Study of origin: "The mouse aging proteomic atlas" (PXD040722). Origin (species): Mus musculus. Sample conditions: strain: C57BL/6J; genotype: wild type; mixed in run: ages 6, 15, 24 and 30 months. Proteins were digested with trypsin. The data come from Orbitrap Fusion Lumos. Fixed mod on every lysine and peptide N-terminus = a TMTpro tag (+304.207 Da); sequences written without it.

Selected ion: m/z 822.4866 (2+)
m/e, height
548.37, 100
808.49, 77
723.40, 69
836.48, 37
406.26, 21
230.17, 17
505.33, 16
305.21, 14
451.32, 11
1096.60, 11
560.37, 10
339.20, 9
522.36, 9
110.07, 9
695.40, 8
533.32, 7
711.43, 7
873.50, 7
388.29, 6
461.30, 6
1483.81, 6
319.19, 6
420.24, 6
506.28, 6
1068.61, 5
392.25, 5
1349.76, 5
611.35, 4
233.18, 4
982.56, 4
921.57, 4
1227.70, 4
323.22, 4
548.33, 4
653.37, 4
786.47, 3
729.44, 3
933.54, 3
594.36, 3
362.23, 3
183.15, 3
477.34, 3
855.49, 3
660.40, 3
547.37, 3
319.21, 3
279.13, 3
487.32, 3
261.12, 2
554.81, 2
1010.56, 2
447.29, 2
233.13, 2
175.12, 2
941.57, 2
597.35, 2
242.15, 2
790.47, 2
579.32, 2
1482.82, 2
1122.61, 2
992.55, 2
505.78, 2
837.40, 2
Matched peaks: {"y1": 451.32, "y2": 548.37, "y3": 711.43, "y4": 808.49, "y5": 921.57, "b1": 406.26, "b2": 505.33, "b3": 723.40, "b4": 836.48, "b5": 933.54, "b6": 1096.60, "y4-H2O": 790.47, "y6-NH3": 1122.61, "b2-H2O": 487.32, "a2": 477.34, "a3": 695.40, "a6": 1068.61, "PY-CO internal": 233.13, "PY internal": 261.12, "tag ion": 305.21}
First choice: TVW(diox)IPYPK
Probability: 0.90
Chemical formula: C67[13C]14H124N12[15N]4O19
Mass error: +0.4 ppm
Explained intensity: 67%
Backbone bonds with an ion: 7 of 7
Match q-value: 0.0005
Taxon: Mus musculus